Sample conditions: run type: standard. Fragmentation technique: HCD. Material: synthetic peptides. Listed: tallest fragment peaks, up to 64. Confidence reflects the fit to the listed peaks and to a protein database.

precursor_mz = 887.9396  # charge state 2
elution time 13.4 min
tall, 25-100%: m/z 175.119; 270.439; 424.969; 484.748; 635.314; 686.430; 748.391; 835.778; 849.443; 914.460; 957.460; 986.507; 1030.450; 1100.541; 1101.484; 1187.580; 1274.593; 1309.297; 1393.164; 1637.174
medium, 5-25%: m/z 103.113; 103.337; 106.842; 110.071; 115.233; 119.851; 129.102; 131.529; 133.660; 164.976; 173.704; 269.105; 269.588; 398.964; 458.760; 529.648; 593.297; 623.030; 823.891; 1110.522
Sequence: KADSVSSNHTLSSNATR (99%)
Calculated monoisotopic mass: 1773.8606 Da
Measured neutral mass: 1773.865 Da
Stretches of unproven order: A2-V5, S12-T16
Assignments: immonium H at 110.071 | y1 at 175.119 | y9-H2O 2+ at 484.748 | y6 at 635.314 | y7 at 748.391 | y16 2+ at 823.891 | y8 at 849.443 | y9 at 986.507 | y10 at 1100.541 | y11 at 1187.580 | y12 at 1274.593